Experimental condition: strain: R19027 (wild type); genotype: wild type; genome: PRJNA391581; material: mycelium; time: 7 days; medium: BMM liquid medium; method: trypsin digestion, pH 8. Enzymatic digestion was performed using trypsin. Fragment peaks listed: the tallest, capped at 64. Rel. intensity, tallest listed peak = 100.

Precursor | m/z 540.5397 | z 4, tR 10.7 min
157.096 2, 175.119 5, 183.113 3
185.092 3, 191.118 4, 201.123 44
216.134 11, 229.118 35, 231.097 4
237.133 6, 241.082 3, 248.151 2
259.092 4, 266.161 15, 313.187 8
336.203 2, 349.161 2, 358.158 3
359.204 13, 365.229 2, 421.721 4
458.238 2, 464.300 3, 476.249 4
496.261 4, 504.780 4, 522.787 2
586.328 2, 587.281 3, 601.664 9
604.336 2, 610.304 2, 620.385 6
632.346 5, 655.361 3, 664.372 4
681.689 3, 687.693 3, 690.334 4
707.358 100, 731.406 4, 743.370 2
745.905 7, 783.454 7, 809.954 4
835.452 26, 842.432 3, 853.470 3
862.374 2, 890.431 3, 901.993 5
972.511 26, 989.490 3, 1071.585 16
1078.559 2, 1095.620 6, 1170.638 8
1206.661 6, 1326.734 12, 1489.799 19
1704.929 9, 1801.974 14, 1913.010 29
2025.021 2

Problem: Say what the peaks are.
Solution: internal GV at 157.096, y1 at 175.119, internal PS at 185.092, a2 at 201.123, internal SK at 216.134, b2 at 229.118, internal EE-CO at 231.097, internal VH at 237.133, internal EE-H2O at 241.082, internal EE at 259.092, internal HK at 266.161, internal PSK at 313.187, internal VVH at 336.203, internal PNH at 349.161, b3 at 358.158, y3 at 359.204, internal VHK at 365.229, internal VVHK at 464.300, internal PSKY at 476.249, y4 at 496.261, y5 at 610.304, y12-NH3^2 at 655.361, y6-NH3 at 690.334, y6 at 707.358, y7 at 835.452, b8 at 890.431, y8 at 972.511, b9 at 989.490, y9 at 1071.585, y10 at 1170.638, y12 at 1326.734, y13 at 1489.799, y15 at 1704.929, y16 at 1801.974, y17-H2O at 1913.010

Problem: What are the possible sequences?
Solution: VEEPSKYGVVVHKPNHPSR
Confidence: 99%

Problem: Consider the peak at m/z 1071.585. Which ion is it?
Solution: What appears at m/z 1071.585 is y9, namely the last 9 residues (VHKPNHPSR), charge 1+.

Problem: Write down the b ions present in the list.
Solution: b2, b3, b8 and b9.

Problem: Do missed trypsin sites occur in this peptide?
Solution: It contains 1, located after K6.

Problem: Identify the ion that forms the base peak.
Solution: That peak, m/z 707.358, is y6: the last 6 residues (PNHPSR), charge 1+.